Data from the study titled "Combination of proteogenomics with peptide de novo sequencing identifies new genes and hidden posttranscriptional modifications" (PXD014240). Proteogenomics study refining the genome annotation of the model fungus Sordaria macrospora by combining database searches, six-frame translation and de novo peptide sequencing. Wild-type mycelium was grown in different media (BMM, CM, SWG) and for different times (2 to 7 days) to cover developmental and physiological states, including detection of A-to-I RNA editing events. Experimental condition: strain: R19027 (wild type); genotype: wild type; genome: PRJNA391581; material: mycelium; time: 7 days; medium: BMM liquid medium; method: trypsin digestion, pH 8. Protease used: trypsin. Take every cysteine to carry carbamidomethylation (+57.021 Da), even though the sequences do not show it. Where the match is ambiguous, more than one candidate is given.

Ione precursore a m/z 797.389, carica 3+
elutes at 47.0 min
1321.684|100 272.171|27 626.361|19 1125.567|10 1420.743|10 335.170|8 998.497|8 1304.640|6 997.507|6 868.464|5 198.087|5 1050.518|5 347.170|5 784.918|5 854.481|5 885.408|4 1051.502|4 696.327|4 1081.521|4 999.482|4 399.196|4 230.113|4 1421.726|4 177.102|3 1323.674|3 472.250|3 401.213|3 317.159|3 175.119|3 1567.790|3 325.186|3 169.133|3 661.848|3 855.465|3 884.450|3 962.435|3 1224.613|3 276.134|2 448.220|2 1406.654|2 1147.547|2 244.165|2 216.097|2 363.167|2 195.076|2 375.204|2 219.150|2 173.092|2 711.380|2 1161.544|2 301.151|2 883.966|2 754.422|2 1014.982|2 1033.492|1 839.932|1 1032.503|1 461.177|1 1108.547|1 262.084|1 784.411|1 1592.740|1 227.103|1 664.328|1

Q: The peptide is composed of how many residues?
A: Length: 21 residues.

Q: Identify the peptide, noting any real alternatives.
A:
* GTGFCTAQFVPVQENQPKEPR: 99%

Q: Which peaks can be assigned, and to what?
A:
1321.68 y11
272.17 y2
626.36 y5
1125.57 y9
1420.74 y12
335.17 a4
1304.64 y11-NH3
997.51 y8
868.46 y7
198.09 b3-H2O
347.17 internal AQF
1051.50 b19-NH3(2+)
696.33 internal PVQENQ
401.21 y3
175.12 y1
325.19 internal PVQ
1224.61 y10
276.13 internal QF
448.22 internal TAQF
216.10 b3
363.17 b4
375.20 internal QFV
173.09 internal TA
301.15 internal TAQ
883.97 y15(2+)
754.42 y6
839.93 y14-NH3(2+)
461.18 internal CTAQ
262.08 internal CT
784.41 y13(2+)
227.10 internal EP

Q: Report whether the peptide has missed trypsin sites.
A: Missed cleavages: 1; C-terminal to K18.

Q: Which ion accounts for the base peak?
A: m/z 1321.684 is y11: the last 11 residues (PVQENQPKEPR), charge 1+.